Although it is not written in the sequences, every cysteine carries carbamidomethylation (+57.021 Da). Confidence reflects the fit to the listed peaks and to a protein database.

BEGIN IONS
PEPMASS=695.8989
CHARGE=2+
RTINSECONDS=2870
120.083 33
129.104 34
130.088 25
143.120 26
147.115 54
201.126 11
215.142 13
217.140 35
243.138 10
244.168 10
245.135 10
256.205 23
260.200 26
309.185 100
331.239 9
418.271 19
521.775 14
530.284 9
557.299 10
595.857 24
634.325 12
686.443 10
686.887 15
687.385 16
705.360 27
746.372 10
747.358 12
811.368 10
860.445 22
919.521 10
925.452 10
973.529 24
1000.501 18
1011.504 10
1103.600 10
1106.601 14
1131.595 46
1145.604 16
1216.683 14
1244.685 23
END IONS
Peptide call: AENRFELISAIK (probable, 90%)
PTMs: none; Monoisotopic mass: 1389.7616 Da; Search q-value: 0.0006; Measured neutral mass: 1389.783 Da; Residues the ladder does not order: A1-E2, N3-E6
Explained peaks: 147.115 -> y1 | 260.200 -> y2 | 331.239 -> y3 | 418.271 -> y4 | 595.857 -> y10 2+ | 747.358 -> b6 | 860.445 -> b7 | 973.529 -> b8 | 1131.595 -> b10 | 1244.685 -> b11 | 129.104 -> y1-H2O | 130.088 -> y1-NH3 | 521.775 -> b9-H2O 2+ | 557.299 -> b10-H2O 2+ | 1103.600 -> a10 | 1216.683 -> a11 | 686.887 -> precursor-H2O 2+ | 687.385 -> precursor-NH3 2+ | 201.126 -> int IS | 215.142 -> int EL-CO | 243.138 -> int EL | 120.083 -> imm(F)

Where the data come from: Experimental condition: material: bacterial cells; medium: meat simulation medium; time: exponential growth phase. Protein cleavage by trypsin. Recorded with HCD fragmentation (instrument: Q Exactive HF-X).